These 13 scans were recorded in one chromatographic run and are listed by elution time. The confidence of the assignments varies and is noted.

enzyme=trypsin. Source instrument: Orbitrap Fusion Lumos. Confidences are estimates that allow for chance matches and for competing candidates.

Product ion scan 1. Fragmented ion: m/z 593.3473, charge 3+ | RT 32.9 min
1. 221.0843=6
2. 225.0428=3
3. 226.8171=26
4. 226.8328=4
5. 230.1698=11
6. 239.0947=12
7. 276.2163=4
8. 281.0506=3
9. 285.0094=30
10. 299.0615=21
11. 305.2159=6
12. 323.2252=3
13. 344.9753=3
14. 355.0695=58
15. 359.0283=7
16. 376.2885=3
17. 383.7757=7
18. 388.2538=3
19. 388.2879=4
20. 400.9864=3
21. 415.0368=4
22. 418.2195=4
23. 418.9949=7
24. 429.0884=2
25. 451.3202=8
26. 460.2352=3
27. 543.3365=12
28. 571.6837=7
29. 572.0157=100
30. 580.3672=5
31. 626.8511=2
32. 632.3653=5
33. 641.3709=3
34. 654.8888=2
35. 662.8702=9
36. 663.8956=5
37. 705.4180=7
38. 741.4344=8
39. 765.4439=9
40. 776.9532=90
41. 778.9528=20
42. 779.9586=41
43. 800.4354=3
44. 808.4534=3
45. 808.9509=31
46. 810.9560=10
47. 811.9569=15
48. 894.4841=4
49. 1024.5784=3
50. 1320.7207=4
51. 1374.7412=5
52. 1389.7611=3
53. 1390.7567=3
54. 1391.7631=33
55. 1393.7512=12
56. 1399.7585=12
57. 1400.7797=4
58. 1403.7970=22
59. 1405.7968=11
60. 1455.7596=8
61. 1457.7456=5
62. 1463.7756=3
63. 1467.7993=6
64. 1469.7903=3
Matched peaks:
mz,ion
451.3202,y1+ +K[TMTpro]
580.3672,y2+ +E
765.4439,y4+ +GQ
894.4841,y5+ +E
663.8956,y6++ +K[TMTpro]
654.8888,y6-H2O++
572.0157,prec-CH4SO+++
305.2159,tag ion
Interpretation: [TMTpro]-M[Oxidation]K[TMTpro]EGQEK[TMTpro]
Estimated probability: 0.90
Intensity explained: 18% | Cleavages seen: 5 of 6 | Order taken from the database: G4-Q5

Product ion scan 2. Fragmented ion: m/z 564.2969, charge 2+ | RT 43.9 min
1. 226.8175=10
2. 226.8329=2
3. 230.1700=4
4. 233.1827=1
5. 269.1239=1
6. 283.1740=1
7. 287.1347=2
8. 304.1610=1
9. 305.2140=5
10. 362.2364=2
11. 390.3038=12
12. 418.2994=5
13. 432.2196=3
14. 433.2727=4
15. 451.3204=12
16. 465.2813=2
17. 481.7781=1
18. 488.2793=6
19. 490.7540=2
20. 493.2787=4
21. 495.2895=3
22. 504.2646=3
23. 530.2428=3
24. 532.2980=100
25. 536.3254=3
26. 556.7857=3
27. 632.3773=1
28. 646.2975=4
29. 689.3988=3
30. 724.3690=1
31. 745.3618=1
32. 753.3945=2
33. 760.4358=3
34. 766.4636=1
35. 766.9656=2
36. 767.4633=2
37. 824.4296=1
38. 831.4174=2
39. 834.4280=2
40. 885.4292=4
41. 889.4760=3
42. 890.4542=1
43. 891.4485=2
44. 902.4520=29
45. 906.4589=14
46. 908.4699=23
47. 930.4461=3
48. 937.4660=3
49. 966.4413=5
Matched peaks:
mz,ion
304.1610,y2+ +ER
432.2196,y4+ +GA
418.2994,b1+ +[TMTpro]-I
753.3945,b4+ +MM[Oxidation]G
824.4296,b5+ +A
287.1347,y2-NH3+
646.2975,y6-CH4SO+
632.3773,b3-CH4SO+
689.3988,b4-CH4SO+
760.4358,b5-CH4SO+
889.4760,b6-CH4SO+
390.3038,a1+
532.2980,prec-CH4SO++
305.2140,tag ion
Interpretation: [TMTpro]-IMM[Oxidation]GAER
Estimated probability: 0.45
Lower-ranked matches: [TMTpro]-IM[Oxidation]MGAER (0.45)
The site of the modification is ambiguous.

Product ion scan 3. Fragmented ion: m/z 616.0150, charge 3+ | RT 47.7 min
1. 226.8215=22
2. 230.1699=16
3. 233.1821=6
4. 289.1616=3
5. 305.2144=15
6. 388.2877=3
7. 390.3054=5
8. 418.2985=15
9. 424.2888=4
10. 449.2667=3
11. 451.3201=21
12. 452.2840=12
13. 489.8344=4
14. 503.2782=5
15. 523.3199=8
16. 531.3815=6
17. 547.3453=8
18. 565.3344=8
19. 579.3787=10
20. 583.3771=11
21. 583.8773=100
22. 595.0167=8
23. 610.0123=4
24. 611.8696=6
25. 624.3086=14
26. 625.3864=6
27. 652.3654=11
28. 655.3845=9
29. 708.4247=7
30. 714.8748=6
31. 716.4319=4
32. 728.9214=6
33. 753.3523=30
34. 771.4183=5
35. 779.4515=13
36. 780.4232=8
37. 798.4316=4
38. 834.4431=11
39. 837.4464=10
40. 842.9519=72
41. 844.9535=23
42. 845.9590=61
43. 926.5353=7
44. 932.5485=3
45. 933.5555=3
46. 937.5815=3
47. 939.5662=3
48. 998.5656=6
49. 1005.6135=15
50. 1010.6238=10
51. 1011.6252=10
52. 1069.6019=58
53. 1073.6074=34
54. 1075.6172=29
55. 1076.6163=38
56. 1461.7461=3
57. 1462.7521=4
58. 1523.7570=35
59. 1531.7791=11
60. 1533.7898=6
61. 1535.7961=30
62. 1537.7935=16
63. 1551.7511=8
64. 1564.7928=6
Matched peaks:
mz,ion
289.1616,y2+ +NR
624.3086,y5+ +SFT
753.3523,y6+ +E
714.8748,y9++ +QK[TMTpro]D
418.2985,b1+ +[TMTpro]-I
489.8344,b3++ +QK[TMTpro]
547.3453,b4++ +D
611.8696,b5++ +E
655.3845,b6++ +S
728.9214,b7++ +F
779.4515,b8++ +T
390.3054,a1+
610.0123,prec-H2O+++
305.2144,tag ion
Interpretation: [TMTpro]-IQK[TMTpro]DESFTNR
Estimated probability: 0.90
Intensity explained: 15% | Cleavages seen: 7 of 9 | Order taken from the database: Q2-K3, N9-R10

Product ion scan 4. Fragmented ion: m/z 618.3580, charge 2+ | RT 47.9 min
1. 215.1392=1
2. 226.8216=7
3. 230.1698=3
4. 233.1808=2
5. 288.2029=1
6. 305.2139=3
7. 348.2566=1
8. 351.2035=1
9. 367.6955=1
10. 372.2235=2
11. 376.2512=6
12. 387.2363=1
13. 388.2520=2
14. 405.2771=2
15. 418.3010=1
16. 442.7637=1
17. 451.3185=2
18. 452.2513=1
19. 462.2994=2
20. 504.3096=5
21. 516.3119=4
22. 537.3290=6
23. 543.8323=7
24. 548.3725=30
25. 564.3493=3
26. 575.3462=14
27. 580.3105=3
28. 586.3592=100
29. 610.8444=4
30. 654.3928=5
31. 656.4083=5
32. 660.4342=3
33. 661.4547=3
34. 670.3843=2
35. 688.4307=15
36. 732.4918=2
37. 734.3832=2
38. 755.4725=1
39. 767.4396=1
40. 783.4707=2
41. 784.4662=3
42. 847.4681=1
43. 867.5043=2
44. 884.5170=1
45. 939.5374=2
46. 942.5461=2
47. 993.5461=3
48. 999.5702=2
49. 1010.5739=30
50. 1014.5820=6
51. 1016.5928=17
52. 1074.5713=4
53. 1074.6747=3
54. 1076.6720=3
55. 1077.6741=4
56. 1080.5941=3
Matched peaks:
mz,ion
288.2029,y2+ +LR
656.4083,y6+
784.4662,y7+ +Q
452.2513,b1+ +[TMTpro]-M[Oxidation]
580.3105,b2+ +Q
734.3832,b4+ +PG
847.4681,b5+ +I
372.2235,y3-NH3+
767.4396,y7-NH3+
516.3119,b2-CH4SO+
670.3843,b4-CH4SO+
783.4707,b5-CH4SO+
884.5170,b6-CH4SO+
586.3592,prec-CH4SO++
305.2139,tag ion
Interpretation: [TMTpro]-M[Oxidation]QPGITLR
Estimated probability: 0.90
Intensity explained: 38% | Cleavages seen: 5 of 7 | Order taken from the database: P3-G4, L7-R8

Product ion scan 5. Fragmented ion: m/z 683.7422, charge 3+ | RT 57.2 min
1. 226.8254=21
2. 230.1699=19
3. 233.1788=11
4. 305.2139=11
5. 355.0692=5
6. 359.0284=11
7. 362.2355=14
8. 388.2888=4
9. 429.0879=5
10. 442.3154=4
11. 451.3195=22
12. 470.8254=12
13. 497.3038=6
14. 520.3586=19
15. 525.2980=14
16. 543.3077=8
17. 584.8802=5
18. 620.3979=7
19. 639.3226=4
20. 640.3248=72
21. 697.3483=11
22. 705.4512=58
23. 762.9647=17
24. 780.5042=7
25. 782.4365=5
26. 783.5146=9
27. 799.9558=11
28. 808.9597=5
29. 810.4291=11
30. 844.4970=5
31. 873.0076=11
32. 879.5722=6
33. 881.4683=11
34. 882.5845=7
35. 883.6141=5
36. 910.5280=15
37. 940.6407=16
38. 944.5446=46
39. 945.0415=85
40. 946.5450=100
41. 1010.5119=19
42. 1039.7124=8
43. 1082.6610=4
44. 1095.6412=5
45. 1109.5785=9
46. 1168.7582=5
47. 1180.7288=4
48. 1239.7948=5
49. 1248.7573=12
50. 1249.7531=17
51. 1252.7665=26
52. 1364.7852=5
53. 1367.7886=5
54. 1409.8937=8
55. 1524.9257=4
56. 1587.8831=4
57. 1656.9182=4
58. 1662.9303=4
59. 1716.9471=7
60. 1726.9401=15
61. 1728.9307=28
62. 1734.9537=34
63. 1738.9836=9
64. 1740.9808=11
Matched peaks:
mz,ion
451.3195,y1+ +K[TMTpro]
1409.8937,y7+
705.4512,y7++
1524.9257,y8+ +D
762.9647,y8++
844.4970,y9++ +Y
362.2355,b1+ +[TMTpro]-G
525.2980,b2+ +Y
640.3248,b3+ +D
799.9558,b9++
497.3038,a2+
305.2139,tag ion
Interpretation: [TMTpro]-GYDDLVQK[TMTpro]AK[TMTpro]
Estimated probability: 0.85
Lower-ranked matches: something else (0.15)
Intensity explained: 25% | Cleavages seen: 4 of 9 | Order taken from the database: D4-A9

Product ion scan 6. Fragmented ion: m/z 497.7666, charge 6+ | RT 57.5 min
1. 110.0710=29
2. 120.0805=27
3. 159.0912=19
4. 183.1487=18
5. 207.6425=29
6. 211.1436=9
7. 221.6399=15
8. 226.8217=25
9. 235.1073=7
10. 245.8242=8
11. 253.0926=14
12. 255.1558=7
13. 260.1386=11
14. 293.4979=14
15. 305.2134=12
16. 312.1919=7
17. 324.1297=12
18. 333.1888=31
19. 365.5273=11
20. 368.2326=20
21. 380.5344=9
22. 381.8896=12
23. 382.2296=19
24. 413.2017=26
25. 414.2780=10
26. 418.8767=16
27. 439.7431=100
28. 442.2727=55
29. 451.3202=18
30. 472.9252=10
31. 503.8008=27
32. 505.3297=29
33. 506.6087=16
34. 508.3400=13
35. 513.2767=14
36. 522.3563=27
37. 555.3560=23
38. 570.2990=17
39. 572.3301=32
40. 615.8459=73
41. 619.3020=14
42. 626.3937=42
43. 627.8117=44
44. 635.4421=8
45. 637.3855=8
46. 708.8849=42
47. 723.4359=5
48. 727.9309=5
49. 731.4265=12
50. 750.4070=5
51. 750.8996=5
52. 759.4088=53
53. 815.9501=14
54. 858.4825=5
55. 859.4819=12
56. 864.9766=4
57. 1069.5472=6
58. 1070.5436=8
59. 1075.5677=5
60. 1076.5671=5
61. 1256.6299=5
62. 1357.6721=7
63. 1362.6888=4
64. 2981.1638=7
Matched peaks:
mz,ion
451.3202,y1+ +K[TMTpro]
508.3400,y2+ +G
637.3855,y3+ +E
503.8008,y6++ +NRV
572.3301,y7++ +H
381.8896,y7+++
615.8459,y8++ +S
708.8849,y9++ +W
472.9252,y9+++
759.4088,y10++ +T
506.6087,y10+++
815.9501,y11++ +L
442.2727,b1+ +[TMTpro]-H
221.6399,b1++
555.3560,b2+ +I
626.3937,b3+ +A
382.2296,b4++ +H
255.1558,b4+++
439.7431,b5++ +D
293.4979,b5+++
513.2767,b6++ +F
570.2990,b7++ +N
380.5344,b7+++
627.8117,b8++ +D
418.8767,b8+++
750.4070,y10-H2O++
750.8996,y10-NH3++
619.3020,b8-NH3++
414.2780,a1+
183.1487,int(PL-CO)
211.1436,int(PL)
253.0926,int(HD)
312.1919,int(PLT)
324.1297,int(AHD)
110.0710,imm(H)
120.0805,imm(F)
159.0912,imm(W)
305.2134,tag ion
Interpretation: [TMTpro]-HIAHDFNDPLTWSHNRVEGK[TMTpro]
Estimated probability: 0.99
Intensity explained: 73% | Cleavages seen: 17 of 19 | Order taken from the database: N15-V17

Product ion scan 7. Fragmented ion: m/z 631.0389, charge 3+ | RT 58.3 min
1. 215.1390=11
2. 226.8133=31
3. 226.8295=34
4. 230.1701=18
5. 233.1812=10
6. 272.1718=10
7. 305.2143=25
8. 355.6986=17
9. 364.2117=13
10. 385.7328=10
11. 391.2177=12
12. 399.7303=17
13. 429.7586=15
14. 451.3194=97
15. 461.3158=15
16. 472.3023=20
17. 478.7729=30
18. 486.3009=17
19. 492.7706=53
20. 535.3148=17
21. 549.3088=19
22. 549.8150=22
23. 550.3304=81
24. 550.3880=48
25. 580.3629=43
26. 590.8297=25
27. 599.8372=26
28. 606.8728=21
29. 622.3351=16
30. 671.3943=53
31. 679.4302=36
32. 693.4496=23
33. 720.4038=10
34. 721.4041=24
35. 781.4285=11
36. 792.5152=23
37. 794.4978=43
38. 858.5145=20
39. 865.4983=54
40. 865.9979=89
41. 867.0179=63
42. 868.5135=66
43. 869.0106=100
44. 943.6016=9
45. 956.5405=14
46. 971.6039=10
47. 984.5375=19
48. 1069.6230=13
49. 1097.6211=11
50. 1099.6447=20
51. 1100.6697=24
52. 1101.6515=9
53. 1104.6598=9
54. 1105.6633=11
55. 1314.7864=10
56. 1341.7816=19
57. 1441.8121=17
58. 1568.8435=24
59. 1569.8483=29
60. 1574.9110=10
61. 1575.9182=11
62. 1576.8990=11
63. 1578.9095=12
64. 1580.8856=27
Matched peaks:
mz,ion
451.3194,y1+ +K[TMTpro]
580.3629,y2+ +E
693.4496,y3+ +L
794.4978,y4+ +T
461.3158,b1+ +[TMTpro]-R
364.2117,b3++ +HE
399.7303,b4++ +A
984.5375,b5+ +W
492.7706,b5++
1097.6211,b6+ +I
549.3088,b6++
599.8372,b7++ +T
355.6986,b3-NH3++
781.4285,b4-NH3+
391.2177,b4-NH3++
590.8297,b7-H2O++
956.5405,a5+
1069.6230,a6+
305.2143,tag ion
549.8150,b6++ 13C
Interpretation: [TMTpro]-RHEAWITLEK[TMTpro]
Estimated probability: 0.99
Intensity explained: 30% | Cleavages seen: 8 of 9 | Order taken from the database: H2-E3
Likely also present: [TMTpro]-RAPTQLQIEVK[TMTpro], charge 3, m/z 631.06; its peaks: y2+ 550.3880, y3+ 679.4302, y4+ 792.5152, b5+ 858.5145, b9+ 1341.7816

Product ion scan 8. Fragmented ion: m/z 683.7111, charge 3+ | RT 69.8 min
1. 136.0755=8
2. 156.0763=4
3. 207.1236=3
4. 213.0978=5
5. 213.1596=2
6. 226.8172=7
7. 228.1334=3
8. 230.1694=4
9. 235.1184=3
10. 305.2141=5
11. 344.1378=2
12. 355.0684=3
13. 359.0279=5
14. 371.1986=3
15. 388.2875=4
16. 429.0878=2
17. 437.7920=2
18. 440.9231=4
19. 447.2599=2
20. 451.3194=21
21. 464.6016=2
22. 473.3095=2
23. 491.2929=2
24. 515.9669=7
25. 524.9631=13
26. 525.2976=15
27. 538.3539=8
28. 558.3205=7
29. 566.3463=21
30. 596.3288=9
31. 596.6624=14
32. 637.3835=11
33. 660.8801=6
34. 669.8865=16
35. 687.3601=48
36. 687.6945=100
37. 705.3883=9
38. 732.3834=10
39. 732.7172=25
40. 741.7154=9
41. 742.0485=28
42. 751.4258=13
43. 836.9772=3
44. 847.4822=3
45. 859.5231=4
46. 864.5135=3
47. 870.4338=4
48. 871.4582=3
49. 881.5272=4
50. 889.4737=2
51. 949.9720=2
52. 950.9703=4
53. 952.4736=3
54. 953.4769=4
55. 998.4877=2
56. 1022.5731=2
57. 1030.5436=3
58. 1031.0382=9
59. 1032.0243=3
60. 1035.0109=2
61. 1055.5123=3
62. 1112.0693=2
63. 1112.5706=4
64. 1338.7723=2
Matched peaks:
mz,ion
451.3194,y1+ +K[TMTpro]
538.3539,y2+ +S
881.5272,y5+ +TEL
870.4338,b5+
998.4877,b6+ +Q
1055.5123,b7+ +G
305.2141,tag ion
Interpretation: [TMTpro]-M[Oxidation]AFAEQGITELSK[TMTpro]
Estimated probability: 0.90
Intensity explained: 9% | Cleavages seen: 6 of 12 | Order taken from the database: M1-E5, T9-L11
Likely also present: [TMTpro]-HK[TMTpro]AEYTPHVDTGDYIIVLNADK[TMTpro], charge 5, m/z 683.18; its peaks: y2+ 566.3463, y3+ 637.3835, y4+ 751.4258, y5+ 864.5135, b6+ 1338.7723

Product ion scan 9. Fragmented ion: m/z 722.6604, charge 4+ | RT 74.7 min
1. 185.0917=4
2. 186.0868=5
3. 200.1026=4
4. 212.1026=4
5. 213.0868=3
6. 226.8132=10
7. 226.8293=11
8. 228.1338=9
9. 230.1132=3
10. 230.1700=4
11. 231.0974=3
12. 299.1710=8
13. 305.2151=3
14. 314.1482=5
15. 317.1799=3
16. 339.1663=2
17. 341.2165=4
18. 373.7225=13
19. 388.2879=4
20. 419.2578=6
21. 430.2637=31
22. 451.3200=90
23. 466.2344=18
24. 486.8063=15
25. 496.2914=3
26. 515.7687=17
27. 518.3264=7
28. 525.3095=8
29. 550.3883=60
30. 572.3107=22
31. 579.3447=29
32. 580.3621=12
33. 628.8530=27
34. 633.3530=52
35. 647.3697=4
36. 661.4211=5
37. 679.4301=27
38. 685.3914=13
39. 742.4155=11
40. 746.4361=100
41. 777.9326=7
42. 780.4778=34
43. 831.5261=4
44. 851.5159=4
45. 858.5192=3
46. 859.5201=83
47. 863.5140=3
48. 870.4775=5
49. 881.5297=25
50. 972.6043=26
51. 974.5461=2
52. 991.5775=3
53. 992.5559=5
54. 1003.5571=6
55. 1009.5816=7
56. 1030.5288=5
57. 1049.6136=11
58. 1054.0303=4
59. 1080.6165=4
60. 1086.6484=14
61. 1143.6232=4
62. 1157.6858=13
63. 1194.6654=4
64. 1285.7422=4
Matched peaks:
mz,ion
451.3200,y1+ +K[TMTpro]
580.3621,y2+ +E
851.5159,y5+ +GTL
1049.6136,y7+ +PT
525.3095,y7++
466.2344,b5++
1030.5288,b6+ +V
515.7687,b6++
1143.6232,b7+ +I
572.3107,b7++
628.8530,b8++ +L
685.3914,b9++ +L
742.4155,b10++ +N
777.9326,b11++ +A
870.4775,b13++ +QG
299.1710,int(LNA)
314.1482,int(NAQ)
341.2165,int(LLN)
305.2151,tag ion
Interpretation: [TMTpro]-MQTEHVILLNAQGVPTGTLEK[TMTpro]
Estimated probability: 0.99
Intensity explained: 29% | Cleavages seen: 12 of 20 | Order taken from the database: M1-H5, Q12-G13, P15-T16, G17-L19

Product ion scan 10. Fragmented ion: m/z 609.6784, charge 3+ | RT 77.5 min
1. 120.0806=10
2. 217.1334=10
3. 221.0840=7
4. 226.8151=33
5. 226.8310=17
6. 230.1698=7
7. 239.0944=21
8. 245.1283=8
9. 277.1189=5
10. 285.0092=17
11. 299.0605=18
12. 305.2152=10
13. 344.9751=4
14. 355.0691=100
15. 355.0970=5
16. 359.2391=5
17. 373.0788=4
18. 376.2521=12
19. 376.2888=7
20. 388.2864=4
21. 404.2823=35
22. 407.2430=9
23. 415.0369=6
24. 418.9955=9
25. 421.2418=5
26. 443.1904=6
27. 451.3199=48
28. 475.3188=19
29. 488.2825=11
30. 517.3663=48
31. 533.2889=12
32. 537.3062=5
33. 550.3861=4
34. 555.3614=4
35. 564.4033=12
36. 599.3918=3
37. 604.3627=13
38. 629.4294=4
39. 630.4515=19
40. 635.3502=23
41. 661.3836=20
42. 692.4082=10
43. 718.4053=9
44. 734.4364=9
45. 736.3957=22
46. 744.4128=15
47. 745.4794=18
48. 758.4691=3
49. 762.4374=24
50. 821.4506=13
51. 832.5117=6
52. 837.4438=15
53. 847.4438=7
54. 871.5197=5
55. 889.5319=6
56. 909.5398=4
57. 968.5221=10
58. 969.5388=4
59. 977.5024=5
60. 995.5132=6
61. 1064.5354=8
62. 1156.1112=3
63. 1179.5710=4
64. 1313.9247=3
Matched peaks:
mz,ion
359.2391,y3+ +IAR
488.2825,y4+ +E
635.3502,y5+ +F
736.3957,y6+ +T
837.4438,y7+ +T
995.5132,y9+ +GT
404.2823,b1+ +[TMTpro]-V
517.3663,b2+ +I
630.4515,b3+ +L
745.4794,b4+ +D
832.5117,b5+ +S
889.5319,b6+ +G
977.5024,y9-H2O+
1064.5354,y10-H2O+
1179.5710,y11-H2O+
871.5197,b6-H2O+
376.2888,a1+
120.0806,imm(F)
305.2152,tag ion
Interpretation: [TMTpro]-VILDSGTTTFEIAR
Estimated probability: 0.99
Intensity explained: 32% | Cleavages seen: 11 of 13 | Order taken from the database: I12-R14

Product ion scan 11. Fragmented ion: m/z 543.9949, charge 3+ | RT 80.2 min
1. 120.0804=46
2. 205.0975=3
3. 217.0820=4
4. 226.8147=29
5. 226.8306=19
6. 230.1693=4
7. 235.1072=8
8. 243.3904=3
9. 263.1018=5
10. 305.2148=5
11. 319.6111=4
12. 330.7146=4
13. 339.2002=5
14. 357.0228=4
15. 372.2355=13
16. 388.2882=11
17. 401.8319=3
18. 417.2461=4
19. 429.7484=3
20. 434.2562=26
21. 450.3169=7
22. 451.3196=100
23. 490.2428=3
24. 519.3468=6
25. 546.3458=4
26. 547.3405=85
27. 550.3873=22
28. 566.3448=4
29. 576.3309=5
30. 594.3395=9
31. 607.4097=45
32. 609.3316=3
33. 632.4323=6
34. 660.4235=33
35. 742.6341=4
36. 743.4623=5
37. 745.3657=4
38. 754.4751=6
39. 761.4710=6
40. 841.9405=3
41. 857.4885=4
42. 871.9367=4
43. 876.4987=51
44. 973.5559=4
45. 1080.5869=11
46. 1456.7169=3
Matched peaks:
mz,ion
451.3196,y1+ +K[TMTpro]
550.3873,y2+ +V
607.4097,y3+ +G
754.4751,y4+ +F
434.2562,b1+ +[TMTpro]-E
547.3405,b2+ +L
660.4235,b3+ +I
761.4710,b4+ +T
876.4987,b5+ +D
1080.5869,b7+ +FG
743.4623,b4-H2O+
519.3468,a2+
632.4323,a3+
205.0975,int(FG)
217.0820,int(TD)
235.1072,int(DF-CO)
263.1018,int(DF)
120.0804,imm(F)
305.2148,tag ion
Interpretation: [TMTpro]-ELITDFGVK[TMTpro]
Estimated probability: 0.99
Intensity explained: 74% | Cleavages seen: 8 of 8 | Order taken from the database: none

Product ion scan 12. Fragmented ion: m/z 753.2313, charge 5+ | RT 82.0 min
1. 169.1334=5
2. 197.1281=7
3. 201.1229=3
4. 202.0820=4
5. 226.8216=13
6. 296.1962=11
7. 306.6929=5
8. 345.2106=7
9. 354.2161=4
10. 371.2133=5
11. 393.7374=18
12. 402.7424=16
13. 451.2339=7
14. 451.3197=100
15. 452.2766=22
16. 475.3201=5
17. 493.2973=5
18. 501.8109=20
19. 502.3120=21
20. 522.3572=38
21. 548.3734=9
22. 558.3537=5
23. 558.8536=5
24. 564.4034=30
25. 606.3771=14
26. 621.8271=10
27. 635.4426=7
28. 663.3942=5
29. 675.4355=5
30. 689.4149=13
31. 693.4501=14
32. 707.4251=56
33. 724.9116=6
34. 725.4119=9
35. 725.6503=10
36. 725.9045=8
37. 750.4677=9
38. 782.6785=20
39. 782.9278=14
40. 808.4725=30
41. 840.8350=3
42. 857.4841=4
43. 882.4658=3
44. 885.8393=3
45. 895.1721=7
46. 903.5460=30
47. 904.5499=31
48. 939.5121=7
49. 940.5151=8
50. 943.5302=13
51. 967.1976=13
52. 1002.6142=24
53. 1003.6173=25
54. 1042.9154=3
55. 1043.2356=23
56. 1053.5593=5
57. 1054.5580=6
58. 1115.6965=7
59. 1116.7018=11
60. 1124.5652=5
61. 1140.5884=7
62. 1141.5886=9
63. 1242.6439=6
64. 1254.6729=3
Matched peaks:
mz,ion
451.3197,y1+ +K[TMTpro]
522.3572,y2+ +A
635.4426,y3+ +I
750.4677,y4+ +D
840.8350,y17+++
475.3201,b2+ +[TMTpro]-VA
306.6929,b3++ +H
371.2133,b4++ +E
451.2339,b5++ +C[Carbamidomethyl]
1242.6439,b8+ +ILD
621.8271,b8++
857.4841,b17+++
895.1721,b18+++ +I
967.1976,b20+++ +SE
1043.2356,b22+++ +LD
675.4355,int(LK[TMTpro]E)
Interpretation: [TMTpro]-VAHEC[Carbamidomethyl]ILDIRPLK[TMTpro]EETGISELDIAK[TMTpro]
Estimated probability: 0.99
Intensity explained: 29% | Cleavages seen: 12 of 24 | Order taken from the database: V1-A2, I6-D8, I9-G17, S19-E20
Likely also present: [TMTpro]-STLTPVVISNMDEIK[TMTpro], charge 3, m/z 752.43; its peaks: b2+ 493.2973, y2+ 564.4034, b3+ 606.3771, y3+ 693.4501, b4+ 707.4251, y4+ 808.4725, b6+ 903.5460, y5+ 939.5121, b7+ 1002.6142, y6+ 1053.5593, b8+ 1115.6965, y7+ 1140.5884

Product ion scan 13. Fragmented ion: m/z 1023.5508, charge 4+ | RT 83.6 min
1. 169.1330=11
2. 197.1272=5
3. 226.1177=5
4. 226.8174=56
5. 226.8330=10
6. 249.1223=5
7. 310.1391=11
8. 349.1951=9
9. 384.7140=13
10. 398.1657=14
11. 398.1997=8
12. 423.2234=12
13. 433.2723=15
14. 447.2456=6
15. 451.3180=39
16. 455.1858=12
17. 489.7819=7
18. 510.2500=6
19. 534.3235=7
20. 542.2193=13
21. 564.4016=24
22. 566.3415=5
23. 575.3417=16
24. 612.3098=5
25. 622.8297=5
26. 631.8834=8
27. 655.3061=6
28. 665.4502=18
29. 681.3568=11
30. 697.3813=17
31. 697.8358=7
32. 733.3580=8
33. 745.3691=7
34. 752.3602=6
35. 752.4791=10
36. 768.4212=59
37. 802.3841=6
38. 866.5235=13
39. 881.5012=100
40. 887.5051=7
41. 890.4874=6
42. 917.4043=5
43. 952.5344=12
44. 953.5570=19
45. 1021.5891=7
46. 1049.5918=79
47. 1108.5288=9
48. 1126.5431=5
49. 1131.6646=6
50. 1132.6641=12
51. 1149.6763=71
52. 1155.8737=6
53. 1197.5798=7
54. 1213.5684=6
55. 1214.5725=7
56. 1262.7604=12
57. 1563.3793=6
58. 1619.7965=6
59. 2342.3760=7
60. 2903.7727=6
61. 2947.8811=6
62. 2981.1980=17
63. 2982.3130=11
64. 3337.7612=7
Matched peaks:
mz,ion
451.3180,y1+ +K[TMTpro]
564.4016,y2+ +L
665.4502,y3+ +T
752.4791,y4+ +S
866.5235,y5+ +N
953.5570,y6+ +S
1149.6763,y8+ +PV
575.3417,y8++
1262.7604,y9+ +L
631.8834,y9++
433.2723,b1+ +[TMTpro]-Q
534.3235,b2+ +T
697.3813,b3+ +Y
768.4212,b4+ +A
881.5012,b5+ +L
1049.5918,b7+ +PA
1131.6646,y8-H2O+
566.3415,y8-H2O++
169.1330,int(PV-CO)
197.1272,int(PV)
226.1177,int(PQ)
310.1391,int(PPD)
398.1657,int(PQGD)
398.1997,int(PVSN)
423.2234,int(PPDL)
Interpretation: [TMTpro]-QTYALPAPPDLSGGAGTSSVSGPQGDILPVSNSTLK[TMTpro]
Estimated probability: 0.90
Intensity explained: 62% | Cleavages seen: 14 of 35 | Order taken from the database: P6-A7, P8-I27, P29-V30